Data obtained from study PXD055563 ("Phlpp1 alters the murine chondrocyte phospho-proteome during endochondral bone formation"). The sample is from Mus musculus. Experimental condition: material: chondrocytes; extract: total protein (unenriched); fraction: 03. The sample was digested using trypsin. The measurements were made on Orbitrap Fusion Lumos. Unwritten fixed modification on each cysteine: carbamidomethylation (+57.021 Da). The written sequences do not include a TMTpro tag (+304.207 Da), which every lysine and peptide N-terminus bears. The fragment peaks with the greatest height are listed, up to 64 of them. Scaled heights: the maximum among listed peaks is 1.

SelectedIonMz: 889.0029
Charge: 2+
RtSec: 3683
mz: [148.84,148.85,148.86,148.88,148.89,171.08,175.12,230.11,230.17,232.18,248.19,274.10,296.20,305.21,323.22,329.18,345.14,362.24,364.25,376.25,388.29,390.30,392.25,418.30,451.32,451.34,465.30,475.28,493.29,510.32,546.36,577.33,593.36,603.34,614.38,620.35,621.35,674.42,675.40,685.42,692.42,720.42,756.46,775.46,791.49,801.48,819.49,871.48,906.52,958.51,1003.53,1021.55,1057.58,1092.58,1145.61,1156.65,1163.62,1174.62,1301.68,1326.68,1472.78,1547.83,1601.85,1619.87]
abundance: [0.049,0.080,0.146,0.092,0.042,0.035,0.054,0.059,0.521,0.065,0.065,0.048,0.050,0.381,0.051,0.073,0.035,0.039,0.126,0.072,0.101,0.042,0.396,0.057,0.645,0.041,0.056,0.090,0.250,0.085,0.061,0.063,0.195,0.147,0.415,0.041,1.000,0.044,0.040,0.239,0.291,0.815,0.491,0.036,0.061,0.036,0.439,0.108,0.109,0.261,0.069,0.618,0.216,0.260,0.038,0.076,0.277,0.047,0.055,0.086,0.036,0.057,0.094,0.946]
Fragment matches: y1 +K at 451.32; y2 +Y at 614.38; y3 +A at 685.42; y4 +A at 756.46; y5 +D at 871.48; y6 +S at 958.51; y7 +V at 1057.58; y8 +V at 1156.65; b1 +S at 392.25; b2 +T at 493.29; b3 +Q at 621.35; b4 +V at 720.42; b5 +V at 819.49; b6 +S at 906.52; b7 +D at 1021.55; b8 +A at 1092.58; b9 +A at 1163.62; b10 +Y at 1326.68; b2-18 at 475.28; b3-18 at 603.34; b5-18 at 801.48; b7-18 at 1003.53; b9-18 at 1145.61; a1 at 364.25; a2 at 465.30; a3 at 593.36; a4 at 692.42; a5 at 791.49; TQ internal at 230.11; SDA internal at 274.10; TQV internal at 329.18; SDAA internal at 345.14; whole tag at 305.21
Interpretation: STQVVSDAAYK
Certainty: secure, 99%
Modifications: only the fixed ones | Precursor mass error: -0.1 ppm | Intensity explained: 72% | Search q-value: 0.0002 | Protein match: LIM zinc-binding domain-containing Nebulette (Nebl, Q9DC07) | Protein's organism: Mus musculus | Precursor neutral mass: 1775.991 Da